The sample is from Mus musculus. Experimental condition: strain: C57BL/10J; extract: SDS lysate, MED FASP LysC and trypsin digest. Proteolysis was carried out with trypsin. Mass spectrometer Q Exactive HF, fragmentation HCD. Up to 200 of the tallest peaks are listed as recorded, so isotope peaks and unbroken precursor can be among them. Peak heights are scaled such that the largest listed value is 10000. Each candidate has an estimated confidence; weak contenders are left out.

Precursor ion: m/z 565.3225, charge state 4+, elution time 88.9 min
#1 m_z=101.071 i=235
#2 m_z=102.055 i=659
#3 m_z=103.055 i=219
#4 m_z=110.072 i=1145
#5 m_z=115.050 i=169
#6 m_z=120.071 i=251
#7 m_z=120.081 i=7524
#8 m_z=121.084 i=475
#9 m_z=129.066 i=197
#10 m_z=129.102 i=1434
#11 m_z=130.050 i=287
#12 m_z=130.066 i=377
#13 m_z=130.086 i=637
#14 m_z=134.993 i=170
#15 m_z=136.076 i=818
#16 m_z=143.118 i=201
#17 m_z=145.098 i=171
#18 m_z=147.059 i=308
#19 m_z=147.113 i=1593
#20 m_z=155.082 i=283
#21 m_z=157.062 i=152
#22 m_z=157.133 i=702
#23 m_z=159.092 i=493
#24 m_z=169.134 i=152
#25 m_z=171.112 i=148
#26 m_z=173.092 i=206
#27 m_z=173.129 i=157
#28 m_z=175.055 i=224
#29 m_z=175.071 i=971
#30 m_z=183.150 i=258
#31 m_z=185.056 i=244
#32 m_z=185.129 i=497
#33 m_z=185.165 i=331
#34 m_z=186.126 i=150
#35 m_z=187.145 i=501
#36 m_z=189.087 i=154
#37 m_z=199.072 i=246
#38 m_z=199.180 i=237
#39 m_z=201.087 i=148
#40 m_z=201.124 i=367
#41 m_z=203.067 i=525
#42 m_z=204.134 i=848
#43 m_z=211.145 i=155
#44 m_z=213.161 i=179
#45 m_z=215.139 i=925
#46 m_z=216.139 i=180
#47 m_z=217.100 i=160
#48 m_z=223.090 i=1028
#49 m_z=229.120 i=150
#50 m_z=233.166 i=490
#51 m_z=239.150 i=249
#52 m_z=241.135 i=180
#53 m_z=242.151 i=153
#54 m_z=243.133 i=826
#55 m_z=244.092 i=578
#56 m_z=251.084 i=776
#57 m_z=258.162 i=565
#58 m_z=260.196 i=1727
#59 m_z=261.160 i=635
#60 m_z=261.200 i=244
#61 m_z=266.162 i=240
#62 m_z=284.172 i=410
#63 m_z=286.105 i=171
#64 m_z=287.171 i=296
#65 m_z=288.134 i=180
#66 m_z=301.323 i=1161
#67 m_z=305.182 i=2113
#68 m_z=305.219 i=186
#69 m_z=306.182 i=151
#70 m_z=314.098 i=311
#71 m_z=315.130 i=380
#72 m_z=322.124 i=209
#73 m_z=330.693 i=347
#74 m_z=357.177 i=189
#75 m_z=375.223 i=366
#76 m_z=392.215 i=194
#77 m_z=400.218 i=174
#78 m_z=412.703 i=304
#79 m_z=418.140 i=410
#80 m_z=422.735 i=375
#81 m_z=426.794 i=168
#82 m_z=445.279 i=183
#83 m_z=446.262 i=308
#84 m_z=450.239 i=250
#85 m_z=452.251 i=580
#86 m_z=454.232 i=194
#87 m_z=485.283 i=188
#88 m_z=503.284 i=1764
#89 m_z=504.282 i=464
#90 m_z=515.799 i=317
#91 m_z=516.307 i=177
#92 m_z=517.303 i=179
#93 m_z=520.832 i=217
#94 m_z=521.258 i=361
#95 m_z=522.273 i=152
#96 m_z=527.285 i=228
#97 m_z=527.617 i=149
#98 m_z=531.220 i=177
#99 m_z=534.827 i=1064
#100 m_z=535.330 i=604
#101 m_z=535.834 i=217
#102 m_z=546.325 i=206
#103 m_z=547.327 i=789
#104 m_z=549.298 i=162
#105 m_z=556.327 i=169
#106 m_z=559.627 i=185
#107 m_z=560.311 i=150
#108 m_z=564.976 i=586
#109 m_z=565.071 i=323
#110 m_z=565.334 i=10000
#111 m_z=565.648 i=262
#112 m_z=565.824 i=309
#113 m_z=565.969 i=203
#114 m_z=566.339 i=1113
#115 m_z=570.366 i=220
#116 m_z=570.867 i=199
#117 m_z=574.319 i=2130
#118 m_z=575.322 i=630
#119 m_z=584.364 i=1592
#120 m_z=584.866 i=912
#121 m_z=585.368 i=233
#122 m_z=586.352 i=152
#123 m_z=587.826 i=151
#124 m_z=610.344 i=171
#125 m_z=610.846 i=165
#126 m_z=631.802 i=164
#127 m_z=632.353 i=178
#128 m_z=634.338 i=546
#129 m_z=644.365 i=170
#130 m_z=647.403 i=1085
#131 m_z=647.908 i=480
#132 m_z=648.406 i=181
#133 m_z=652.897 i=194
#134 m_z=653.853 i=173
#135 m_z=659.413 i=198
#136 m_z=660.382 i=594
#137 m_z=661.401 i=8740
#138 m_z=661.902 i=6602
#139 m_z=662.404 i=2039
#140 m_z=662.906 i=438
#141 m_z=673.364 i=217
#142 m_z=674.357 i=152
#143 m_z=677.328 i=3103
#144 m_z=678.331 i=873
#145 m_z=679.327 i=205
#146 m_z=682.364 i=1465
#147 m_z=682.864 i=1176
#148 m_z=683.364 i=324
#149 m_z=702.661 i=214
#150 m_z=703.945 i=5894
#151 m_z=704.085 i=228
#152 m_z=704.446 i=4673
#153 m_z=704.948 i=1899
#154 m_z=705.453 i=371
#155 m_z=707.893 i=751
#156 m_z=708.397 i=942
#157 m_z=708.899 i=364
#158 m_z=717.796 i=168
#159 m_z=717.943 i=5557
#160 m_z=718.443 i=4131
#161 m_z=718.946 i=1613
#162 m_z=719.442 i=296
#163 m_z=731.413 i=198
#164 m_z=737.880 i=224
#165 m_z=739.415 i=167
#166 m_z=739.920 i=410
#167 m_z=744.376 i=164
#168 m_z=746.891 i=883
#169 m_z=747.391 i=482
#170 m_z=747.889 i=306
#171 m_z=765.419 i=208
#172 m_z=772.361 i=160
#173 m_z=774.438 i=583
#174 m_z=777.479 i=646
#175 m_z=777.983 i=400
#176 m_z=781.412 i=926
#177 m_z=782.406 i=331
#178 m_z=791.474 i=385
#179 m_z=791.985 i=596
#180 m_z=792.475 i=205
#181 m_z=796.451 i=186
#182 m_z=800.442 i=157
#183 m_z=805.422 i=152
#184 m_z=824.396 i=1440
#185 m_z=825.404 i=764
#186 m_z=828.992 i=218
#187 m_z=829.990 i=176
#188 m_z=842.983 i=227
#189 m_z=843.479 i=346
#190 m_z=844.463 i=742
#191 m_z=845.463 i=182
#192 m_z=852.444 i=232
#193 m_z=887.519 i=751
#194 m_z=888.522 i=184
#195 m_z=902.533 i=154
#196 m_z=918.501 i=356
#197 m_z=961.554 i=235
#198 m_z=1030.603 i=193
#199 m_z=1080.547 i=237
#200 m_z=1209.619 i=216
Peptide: VRTIIIRSEVPGIFCAGADLK
Confidence in the match: 0.99
Theoretical neutral mass: 2257.2617 Da; Error: -0.3 ppm; Measured neutral mass: 2257.261 Da; Stretches of unproven order: V1-R7, S8-E9, P11-G12
What each peak is:
y1 147.113
y2 260.196
y3 375.223
y4 446.262
y5 503.284
y6 574.319
y7 677.328
y8 824.396
y8^2 412.703
b7^2 426.794
b9^2 534.827
b10^2 584.364
b12^2 661.401
b13^2 717.943
b14^2 791.474
b15^2 842.983
y1-H2O 129.102
y1-NH3 130.086
b2-NH3 239.150
b2-NH3^2 120.081
int AG-CO 101.071
int AG 129.066
int GI-CO 143.118
int CA-CO 147.059
int PG 155.082
int GI 171.112
int CA 175.055
int TI-CO 187.145
int EV-CO 201.124
int TI 215.139
int FC-CO 223.090
int EV 229.120
int IF-CO 233.166
int GAD 244.092
int FC 251.084
int IF 261.160
int AGAD 315.130
int FCA 322.124
int GADL 357.177
imm(E) 102.055
y2+i 261.200
b9^2+i 535.330
b9^2+2i 535.834
y6+i 575.322
b10^2+i 584.866
b10^2+2i 585.368
b12^2+i 661.902
b12^2+2i 662.404
b12^2+3i 662.906
y7+i 678.331
b13^2+i 718.443
b13^2+2i 718.946
b13^2+3i 719.442
y8+i 825.404
b15^2+i 843.479